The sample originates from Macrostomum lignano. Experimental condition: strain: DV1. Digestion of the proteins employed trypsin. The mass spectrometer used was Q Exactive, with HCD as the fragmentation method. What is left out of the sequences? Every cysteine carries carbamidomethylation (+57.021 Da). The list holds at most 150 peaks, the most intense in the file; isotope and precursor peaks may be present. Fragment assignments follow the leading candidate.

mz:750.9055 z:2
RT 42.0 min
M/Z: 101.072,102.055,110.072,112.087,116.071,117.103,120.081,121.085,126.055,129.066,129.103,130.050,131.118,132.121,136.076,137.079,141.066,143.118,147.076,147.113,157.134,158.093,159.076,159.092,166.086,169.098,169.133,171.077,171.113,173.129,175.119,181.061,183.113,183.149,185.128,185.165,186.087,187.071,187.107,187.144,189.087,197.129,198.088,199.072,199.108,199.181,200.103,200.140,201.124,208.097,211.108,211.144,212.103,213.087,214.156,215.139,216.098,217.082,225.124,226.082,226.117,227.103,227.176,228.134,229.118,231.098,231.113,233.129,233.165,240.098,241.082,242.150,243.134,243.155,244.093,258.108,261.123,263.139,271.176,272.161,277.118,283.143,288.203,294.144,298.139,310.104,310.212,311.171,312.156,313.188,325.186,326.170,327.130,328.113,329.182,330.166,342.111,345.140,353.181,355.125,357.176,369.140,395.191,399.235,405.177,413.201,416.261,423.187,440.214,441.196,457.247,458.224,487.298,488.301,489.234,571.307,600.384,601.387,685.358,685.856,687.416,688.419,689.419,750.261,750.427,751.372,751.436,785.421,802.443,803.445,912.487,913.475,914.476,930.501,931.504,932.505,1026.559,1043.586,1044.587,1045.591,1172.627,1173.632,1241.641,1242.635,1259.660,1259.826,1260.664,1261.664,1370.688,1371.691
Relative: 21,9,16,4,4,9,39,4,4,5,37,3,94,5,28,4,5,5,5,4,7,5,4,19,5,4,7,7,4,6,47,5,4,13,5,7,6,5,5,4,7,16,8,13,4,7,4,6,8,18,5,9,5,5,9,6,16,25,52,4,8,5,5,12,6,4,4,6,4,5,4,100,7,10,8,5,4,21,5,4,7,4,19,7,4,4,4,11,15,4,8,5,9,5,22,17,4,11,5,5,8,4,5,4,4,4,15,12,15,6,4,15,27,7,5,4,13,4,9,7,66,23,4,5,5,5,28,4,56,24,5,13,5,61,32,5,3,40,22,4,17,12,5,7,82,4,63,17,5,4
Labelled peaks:
y1 +R: 175.12
y2 +L: 288.20
y3 +Q: 416.26
y4 +A: 487.30
y5 +L: 600.38
y6 +S: 687.42
y7 +D: 802.44
y8 +Q: 930.50
y9 +L: 1043.59
y10 +E: 1172.63
y11 +S: 1259.66
b2 +LQ: 242.15
b3 +S: 329.18
b4 +E: 458.22
b5 +L: 571.31
y1-NH3: 158.09
y2-NH3: 271.18
y3-NH3: 399.24
y7-NH3: 785.42
y8-H2O: 912.49
y8-NH3: 913.48
y9-NH3: 1026.56
y11-H2O: 1241.64
y11-NH3: 1242.64
y12-NH3: 1370.69
y12-H2O 2+: 685.36
b2-NH3: 225.12
b3-H2O: 311.17
b3-NH3: 312.16
b4-H2O: 440.21
b4-NH3: 441.20
a2: 214.16
int. LA-CO: 157.13
int. SL-CO: 173.13
int. SL-H2O: 183.11
int. LA: 185.13
int. SE-CO: 189.09
int. QS-H2O: 198.09
int. SE-H2O: 199.07
int. AQ: 200.10
int. SL: 201.12
int. EL-CO: 215.14
int. QS: 216.10
int. SE: 217.08
int. EL: 243.13
int. QD: 244.09
int. SLA: 272.16
int. LAQ: 313.19
int. QSE-H2O: 327.13
int. SEL: 330.17
int. QSE: 345.14
int. LQD: 357.18
imm(Q): 101.07
imm(E): 102.06
imm(R-NH3): 112.09
b2 isotope: 243.16
y4 isotope: 488.30
y5 isotope: 601.39
y12-H2O 2+ isotope: 685.86
y6 isotope: 688.42
y6 2nd isotope: 689.42
y7 isotope: 803.45
y8-NH3 isotope: 914.48
y8 isotope: 931.50
y8 2nd isotope: 932.51
y9 isotope: 1044.59
y9 2nd isotope: 1045.59
y10 isotope: 1173.63
y11 isotope: 1260.66
y11 2nd isotope: 1261.66
y12-NH3 isotope: 1371.69
Leading candidate: LQSELQDSLAQLR
How sure: 0.99
Other contenders: none close
Mods: none; Elemental formula: C63H109N19O23; Calculated mass: 1499.7944 Da; Order not fixed by the main ion series: L1-Q2